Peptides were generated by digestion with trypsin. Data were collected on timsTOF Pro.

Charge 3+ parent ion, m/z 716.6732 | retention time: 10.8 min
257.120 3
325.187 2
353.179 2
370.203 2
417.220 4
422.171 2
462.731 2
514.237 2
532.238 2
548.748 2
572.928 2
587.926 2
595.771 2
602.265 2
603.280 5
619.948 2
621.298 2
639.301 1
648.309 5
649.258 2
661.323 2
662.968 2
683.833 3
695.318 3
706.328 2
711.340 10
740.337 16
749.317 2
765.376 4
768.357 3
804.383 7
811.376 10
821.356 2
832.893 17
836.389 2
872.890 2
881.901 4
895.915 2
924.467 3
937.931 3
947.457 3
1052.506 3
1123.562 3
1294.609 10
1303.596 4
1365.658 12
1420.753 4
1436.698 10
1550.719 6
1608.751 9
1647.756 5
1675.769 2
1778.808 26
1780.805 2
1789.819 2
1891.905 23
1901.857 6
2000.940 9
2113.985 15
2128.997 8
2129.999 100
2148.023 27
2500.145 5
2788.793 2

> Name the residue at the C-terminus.
Arginine, R.

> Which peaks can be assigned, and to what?
y3: 417.220
y4: 532.238
y5: 603.280
y6: 740.337
y7: 811.376
y8: 924.467
y8^2: 462.731
y9: 1052.506
y10: 1123.562
y12: 1294.609
y13: 1365.658
y14: 1436.698
y15: 1550.719
y16^2: 804.383
y17^2: 832.893
y18: 1778.808
y19: 1891.905
b2: 257.120
b3: 370.203
y4-18: 514.237
y12-17^2: 639.301
y17-17: 1647.756
y19-17^2: 937.931
b3-17: 353.179
b7-17: 695.318
b8-18: 765.376
b9-18: 836.389
parent: 2148.023

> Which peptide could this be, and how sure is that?
QQLNGGNAAGNAQIAHADQNR [99%]

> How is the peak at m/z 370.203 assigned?
m/z 370.203, ion b3, the first 3 residues (QQL), charge 1+.